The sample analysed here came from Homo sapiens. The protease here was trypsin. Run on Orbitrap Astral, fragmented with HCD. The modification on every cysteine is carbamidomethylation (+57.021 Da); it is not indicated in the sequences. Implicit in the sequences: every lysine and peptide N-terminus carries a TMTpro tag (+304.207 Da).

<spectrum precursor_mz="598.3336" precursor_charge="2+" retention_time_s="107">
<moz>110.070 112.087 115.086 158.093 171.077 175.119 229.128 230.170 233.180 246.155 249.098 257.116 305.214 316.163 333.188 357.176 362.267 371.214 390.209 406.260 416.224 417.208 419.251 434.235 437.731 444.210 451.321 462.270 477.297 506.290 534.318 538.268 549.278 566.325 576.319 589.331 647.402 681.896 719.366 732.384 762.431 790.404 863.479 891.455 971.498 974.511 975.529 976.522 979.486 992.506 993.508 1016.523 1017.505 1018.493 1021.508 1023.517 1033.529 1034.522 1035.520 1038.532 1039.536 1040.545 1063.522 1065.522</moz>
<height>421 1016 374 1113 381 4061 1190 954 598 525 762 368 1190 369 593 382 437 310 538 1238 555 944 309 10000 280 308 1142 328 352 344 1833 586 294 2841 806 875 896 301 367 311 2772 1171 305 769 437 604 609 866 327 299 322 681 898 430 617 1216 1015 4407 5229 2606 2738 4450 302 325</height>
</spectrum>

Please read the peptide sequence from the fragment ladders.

The precursor m/z of 598.3336 at charge 2+ translates to a neutral mass of 1194.653 Da.

Stepping through the y ions from the C-terminus, beginning from water plus a proton (19.018):
y1 175.119: +156.101 = R
y2 246.155: +71.036 = A
y3 333.188: +87.033 = S
y4 434.235: +101.047 = T
y ion 719.366: +285.131 = a mass that would fit E + R, or V + W
y ion 790.404: +71.038 = A
Beyond the last y ion, up to the whole peptide (MH+): 405.26 = T with the terminal +304.21

b series read N-terminus first; origin at a proton (1.007):
b1 406.260: +405.253 = T with the terminal +304.21
b2 477.297: +71.037 = A
b3 534.318: +57.021 = G
b4 647.402: +113.084 = L/I
b5 762.431: +115.029 = D
b6 863.479: +101.048 = T
Last b -> MH+ - H2O (whole peptide): 314.17 = an unassigned stretch

Match: TAGLDTSAR, calculated mass 1194.653 Da. These steps cannot tell L from I.

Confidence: 0.99
Explained peaks:
y1 175.119
y2 246.155
y3 333.188
y4 434.235
y7 719.366
y8 790.404
b1 406.260
b2 477.297
b3 534.318
b4 647.402
b5 762.431
b6 863.479
y1-NH3 158.093
y2-NH3 229.128
y3-NH3 316.163
y4-H2O 416.224
y4-NH3 417.208
p-H2O 2+ 589.331
int. AGLD 357.176
immonium R-NH3 112.087
cleaved tag 305.214